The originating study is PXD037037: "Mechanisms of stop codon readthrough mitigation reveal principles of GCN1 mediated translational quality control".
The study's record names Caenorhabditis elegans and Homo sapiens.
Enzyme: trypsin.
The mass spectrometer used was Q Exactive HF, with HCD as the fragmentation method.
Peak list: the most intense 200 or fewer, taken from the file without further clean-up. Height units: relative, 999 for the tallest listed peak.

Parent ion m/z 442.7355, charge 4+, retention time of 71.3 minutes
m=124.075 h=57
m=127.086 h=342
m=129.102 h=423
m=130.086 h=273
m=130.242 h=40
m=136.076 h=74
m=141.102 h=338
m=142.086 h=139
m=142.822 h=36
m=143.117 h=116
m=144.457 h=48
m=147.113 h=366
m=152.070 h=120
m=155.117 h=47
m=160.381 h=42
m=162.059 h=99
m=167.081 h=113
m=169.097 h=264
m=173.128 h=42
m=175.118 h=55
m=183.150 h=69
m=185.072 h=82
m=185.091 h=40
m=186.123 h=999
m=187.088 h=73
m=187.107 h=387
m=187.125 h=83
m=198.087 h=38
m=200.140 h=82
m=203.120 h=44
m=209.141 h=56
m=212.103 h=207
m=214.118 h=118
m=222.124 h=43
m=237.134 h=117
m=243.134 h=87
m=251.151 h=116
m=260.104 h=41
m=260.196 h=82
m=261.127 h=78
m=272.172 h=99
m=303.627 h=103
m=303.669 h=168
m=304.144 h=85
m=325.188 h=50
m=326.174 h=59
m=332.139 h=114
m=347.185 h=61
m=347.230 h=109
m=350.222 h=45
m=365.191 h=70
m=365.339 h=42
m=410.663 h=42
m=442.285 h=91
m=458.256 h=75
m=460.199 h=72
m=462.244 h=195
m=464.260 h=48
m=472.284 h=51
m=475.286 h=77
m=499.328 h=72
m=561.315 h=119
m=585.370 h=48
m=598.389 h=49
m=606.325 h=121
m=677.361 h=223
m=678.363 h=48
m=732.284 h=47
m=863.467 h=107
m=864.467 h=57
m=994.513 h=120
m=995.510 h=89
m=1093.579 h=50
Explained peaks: [(147.11, "y1+"), (260.20, "y2+"), (347.23, "y3+"), (475.29, "y4+"), (606.33, "y5+"), (303.67, "y5++"), (677.36, "y6+"), (863.47, "y7+"), (994.51, "y8+"), (1093.58, "y9+"), (365.19, "y9+++"), (214.12, "b2+"), (129.10, "y1-H2O+"), (130.09, "y1-NH3+"), (458.26, "y4-NH3+"), (186.12, "a2+"), (325.19, "internal PNL"), (462.24, "internal PNLH"), (464.26, "internal NLHV"), (561.32, "internal PNLHV"), (187.13, "a2+ M+1"), (678.36, "y6+ M+1"), (864.47, "y7+ M+1"), (995.51, "y8+ M+1")]
Shortlist:
* NVPNLHVMK(+58.01)AMQSLK: 75%
Precursor neutral mass: 1766.913 Da